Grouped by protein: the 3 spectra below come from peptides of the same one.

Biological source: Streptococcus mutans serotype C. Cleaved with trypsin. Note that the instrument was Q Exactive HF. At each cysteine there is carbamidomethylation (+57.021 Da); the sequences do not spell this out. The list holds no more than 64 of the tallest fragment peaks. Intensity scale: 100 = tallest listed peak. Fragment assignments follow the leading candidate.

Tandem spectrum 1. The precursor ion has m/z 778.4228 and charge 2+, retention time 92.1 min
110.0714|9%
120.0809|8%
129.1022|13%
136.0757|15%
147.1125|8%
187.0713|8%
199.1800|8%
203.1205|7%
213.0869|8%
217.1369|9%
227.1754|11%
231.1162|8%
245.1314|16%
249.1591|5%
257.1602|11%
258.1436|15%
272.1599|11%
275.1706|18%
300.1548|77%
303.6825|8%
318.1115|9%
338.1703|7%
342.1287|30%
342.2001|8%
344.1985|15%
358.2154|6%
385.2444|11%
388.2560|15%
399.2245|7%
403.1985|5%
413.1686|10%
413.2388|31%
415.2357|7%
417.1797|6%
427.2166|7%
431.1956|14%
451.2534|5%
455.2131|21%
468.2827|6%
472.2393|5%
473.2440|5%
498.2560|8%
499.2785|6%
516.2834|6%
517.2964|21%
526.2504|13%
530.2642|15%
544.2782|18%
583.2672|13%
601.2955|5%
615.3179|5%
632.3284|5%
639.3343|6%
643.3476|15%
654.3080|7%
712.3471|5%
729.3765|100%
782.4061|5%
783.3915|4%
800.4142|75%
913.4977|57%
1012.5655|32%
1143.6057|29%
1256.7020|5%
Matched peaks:
- 129.1022: y1-18
- 147.1125: y1
- 187.0713: b2
- 199.1800: int(II-28)
- 203.1205: int(MV-28)
- 213.0869: int(PD)
- 217.1369: int(IM-28)
- 227.1754: int(II)
- 231.1162: int(MV)
- 245.1314: int(IM)
- 257.1602: y2-18
- 258.1436: y2-17
- 272.1599: a3
- 275.1706: y2
- 300.1548: b3
- 342.1287: int(PDE)
- 342.2001: int(DII)
- 344.1985: int(IMV)
- 358.2154: int(IIM)
- 385.2444: a4
- 388.2560: y3
- 413.1686: int(APDE)
- 413.2388: b4
- 415.2357: int(MVLA)
- 455.2131: int(PDEI)
- 473.2440: int(DIIM)
- 516.2834: a5
- 517.2964: y4
- 544.2782: b5
- 583.2672: int(PDEIQ)
- 632.3284: y5
- 643.3476: b6
- 712.3471: y6-17
- 729.3765: y6
- 782.4061: y7-18
- 783.3915: y7-17
- 800.4142: y7
- 913.4977: y8
- 1012.5655: y9
- 1143.6057: y10
Proposed peptides:
  ADIIMVLAPDEIQK 0.99

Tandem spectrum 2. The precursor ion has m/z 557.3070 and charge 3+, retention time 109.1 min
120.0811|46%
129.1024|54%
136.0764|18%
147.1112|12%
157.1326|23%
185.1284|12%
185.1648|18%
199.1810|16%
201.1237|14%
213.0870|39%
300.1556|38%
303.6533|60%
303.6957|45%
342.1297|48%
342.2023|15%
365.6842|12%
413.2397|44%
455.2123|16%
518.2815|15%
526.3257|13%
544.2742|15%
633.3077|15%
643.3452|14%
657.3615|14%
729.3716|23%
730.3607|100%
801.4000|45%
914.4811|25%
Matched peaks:
- 129.1024: y1-18
- 147.1112: y1
- 157.1326: a2
- 185.1284: b2
- 213.0870: int(PD)
- 300.1556: b3
- 342.1297: int(PDE)
- 342.2023: int(DII)
- 365.6842: y6^2+
- 413.2397: b4
- 455.2123: int(PDEI)
- 518.2815: y4
- 526.3257: b5
- 633.3077: y5
- 657.3615: b6
- 730.3607: y6
- 801.4000: y7
- 914.4811: y8
Proposed peptides:
  LADIIMVLAPDEIQ(deam)K 0.95

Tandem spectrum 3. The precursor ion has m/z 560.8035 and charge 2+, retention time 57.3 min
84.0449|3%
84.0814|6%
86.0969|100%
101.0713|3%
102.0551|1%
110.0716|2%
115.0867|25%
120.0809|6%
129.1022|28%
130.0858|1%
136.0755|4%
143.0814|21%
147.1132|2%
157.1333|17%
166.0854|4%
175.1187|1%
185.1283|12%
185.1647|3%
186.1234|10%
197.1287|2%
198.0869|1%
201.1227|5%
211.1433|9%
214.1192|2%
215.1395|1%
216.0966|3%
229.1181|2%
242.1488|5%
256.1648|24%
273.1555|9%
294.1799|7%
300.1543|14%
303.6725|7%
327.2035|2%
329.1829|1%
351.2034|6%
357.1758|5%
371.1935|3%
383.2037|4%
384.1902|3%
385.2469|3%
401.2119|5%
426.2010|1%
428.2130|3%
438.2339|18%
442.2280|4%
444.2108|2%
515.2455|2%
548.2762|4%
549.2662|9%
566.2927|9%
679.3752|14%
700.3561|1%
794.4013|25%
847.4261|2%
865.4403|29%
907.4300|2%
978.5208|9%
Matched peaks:
- 84.0449: Imm-Q-17
- 84.0814: Imm-K-17
- 86.0969: Imm-L/I
- 101.0713: Imm-Q
- 115.0867: a2
- 120.0809: Imm-F
- 143.0814: b2
- 157.1333: int(AL-28)
- 166.0854: y1
- 185.1283: int(AL)
- 186.1234: int(GK)
- 198.0869: int(QS-18)
- 201.1227: int(DI-28)
- 216.0966: int(QS)
- 229.1181: int(DI)
- 242.1488: int(IQ)
- 256.1648: b3
- 273.1555: int(SGK)
- 294.1799: y2
- 300.1543: int(LAD)
- 327.2035: b4
- 329.1829: int(IQS)
- 351.2034: y3
- 357.1758: int(DIQ)
- 371.1935: int(ALAD)
- 401.2119: int(QSGK)
- 428.2130: int(ADIQ)
- 438.2339: y4
- 442.2280: b5
- 444.2108: int(DIQS)
- 548.2762: y5-18
- 549.2662: y5-17
- 566.2927: y5
- 679.3752: y6
- 794.4013: y7
- 847.4261: y8-18
- 865.4403: y8
- 978.5208: y9
Proposed peptides:
  AALADIQSGKF 0.99

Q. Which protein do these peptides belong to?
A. Ketol-acid reductoisomerase (NADP(+)) (ilvC, Q8DW43).

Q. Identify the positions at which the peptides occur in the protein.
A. LADIIMVLAPDEIQK (73-87), ADIIMVLAPDEIQK (74-87), AALADIQSGKF (277-287).

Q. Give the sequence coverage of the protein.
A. They account for 26 of the protein's 340 residues (8%).